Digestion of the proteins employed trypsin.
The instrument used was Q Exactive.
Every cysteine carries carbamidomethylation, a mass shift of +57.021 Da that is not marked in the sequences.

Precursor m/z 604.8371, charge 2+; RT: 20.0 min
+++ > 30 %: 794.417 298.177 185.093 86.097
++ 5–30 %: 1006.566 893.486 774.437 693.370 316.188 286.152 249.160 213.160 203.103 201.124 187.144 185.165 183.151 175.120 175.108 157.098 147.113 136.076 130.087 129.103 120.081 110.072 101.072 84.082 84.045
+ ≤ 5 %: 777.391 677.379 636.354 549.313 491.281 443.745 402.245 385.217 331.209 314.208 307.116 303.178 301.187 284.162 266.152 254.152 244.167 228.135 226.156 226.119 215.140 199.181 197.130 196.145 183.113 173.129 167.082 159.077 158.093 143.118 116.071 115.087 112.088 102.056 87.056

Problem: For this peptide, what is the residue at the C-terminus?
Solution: Arginine, symbol R.

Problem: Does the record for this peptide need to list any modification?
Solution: No, none.

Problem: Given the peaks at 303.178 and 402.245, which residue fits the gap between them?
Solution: The step is 99.067; valine (V) has residue mass 99.068 and matches it.

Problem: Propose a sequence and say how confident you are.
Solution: TTLVTGSFVQR
Match probability: 99%

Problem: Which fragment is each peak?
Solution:
mz,ion
175.120,y1
303.178,y2
402.245,y3
549.313,y4
636.354,y5
693.370,y6
794.417,y7
893.486,y8
1006.566,y9
203.103,b2
316.188,b3
158.093,y1-NH3
286.152,y2-NH3
385.217,y3-NH3
777.391,y7-NH3
185.093,b2-H2O
298.177,b3-H2O
175.108,a2
159.077,int TG
173.129,int VT-CO
183.113,int VT-H2O
185.165,int LV-CO
187.144,int TL-CO
197.130,int TL-H2O
201.124,int VT
213.160,int LV
215.140,int TL
228.135,int VQ
314.208,int TLV
84.045,imm(Q-NH3)
86.097,imm(L/I)
101.072,imm(Q)
112.088,imm(R-NH3)
120.081,imm(F)